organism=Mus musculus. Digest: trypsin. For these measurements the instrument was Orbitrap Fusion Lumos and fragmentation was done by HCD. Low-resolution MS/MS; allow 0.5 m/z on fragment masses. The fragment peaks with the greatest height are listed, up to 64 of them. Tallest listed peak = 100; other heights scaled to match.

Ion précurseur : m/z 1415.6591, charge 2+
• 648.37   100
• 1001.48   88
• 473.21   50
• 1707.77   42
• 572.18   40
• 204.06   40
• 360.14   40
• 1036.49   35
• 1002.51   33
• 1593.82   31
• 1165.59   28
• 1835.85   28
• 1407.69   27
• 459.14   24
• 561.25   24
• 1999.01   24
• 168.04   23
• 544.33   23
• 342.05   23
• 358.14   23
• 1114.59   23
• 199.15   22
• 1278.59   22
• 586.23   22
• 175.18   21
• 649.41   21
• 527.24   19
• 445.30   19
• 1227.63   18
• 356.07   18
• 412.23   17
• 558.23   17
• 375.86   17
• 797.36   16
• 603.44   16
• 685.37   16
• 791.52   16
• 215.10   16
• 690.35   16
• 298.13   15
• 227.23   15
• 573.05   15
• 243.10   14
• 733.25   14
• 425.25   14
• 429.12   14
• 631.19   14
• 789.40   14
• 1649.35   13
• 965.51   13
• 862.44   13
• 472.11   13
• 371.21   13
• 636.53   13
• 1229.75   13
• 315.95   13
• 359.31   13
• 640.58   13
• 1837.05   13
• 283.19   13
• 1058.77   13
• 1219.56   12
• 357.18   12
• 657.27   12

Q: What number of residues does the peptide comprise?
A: A total of 24 residues.

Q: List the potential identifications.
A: VDEDLIFYQNWELEACVDGTMLAR - very high

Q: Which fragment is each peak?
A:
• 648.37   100 y6
• 1001.48   88 ?
• 473.21   50 y4-17
• 1707.77   42 y15
• 572.18   40 b5
• 204.06   40 ?
• 360.14   40 ?
• 1036.49   35 y10
• 1002.51   33 ?
• 1593.82   31 y14
• 1165.59   28 y11
• 1835.85   28 y16
• 1407.69   27 y13
• 459.14   24 b4
• 561.25   24 ?
• 1999.01   24 y17
• 168.04   23 ?
• 544.33   23 a5
• 342.05   23 ?
• 358.14   23 ?
• 1114.59   23 ?
• 199.15   22 ?
• 1278.59   22 y12
• 586.23   22 ?
• 175.18   21 y1
• 649.41   21 y6 13C
• 527.24   19 ?
• 445.30   19 ?
• 1227.63   18 ?
• 356.07   18 ?
• 412.23   17 ?
• 558.23   17 ?
• 375.86   17 ?
• 797.36   16 y14^2+
• 603.44   16 ?
• 685.37   16 b6
• 791.52   16 ?
• 215.10   16 b2
• 690.35   16 ?
• 298.13   15 ?
• 227.23   15 ?
• 573.05   15 b5 13C
• 243.10   14 ?
• 733.25   14 ?
• 425.25   14 ?
• 429.12   14 ?
• 631.19   14 ?
• 789.40   14 ?
• 1649.35   13 ?
• 965.51   13 y9
• 862.44   13 y8
• 472.11   13 ?
• 371.21   13 ?
• 636.53   13 ?
• 1229.75   13 ?
• 315.95   13 ?
• 359.31   13 ?
• 640.58   13 ?
• 1837.05   13 ?
• 283.19   13 ?
• 1058.77   13 ?
• 1219.56   12 b10-18
• 357.18   12 ?
• 657.27   12 a6

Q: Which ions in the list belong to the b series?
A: b2, b4, b5 and b6.

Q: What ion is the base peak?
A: Ion: y6. m/z: 648.37. Corresponds to the last 6 residues (GTMLAR), charge 1+.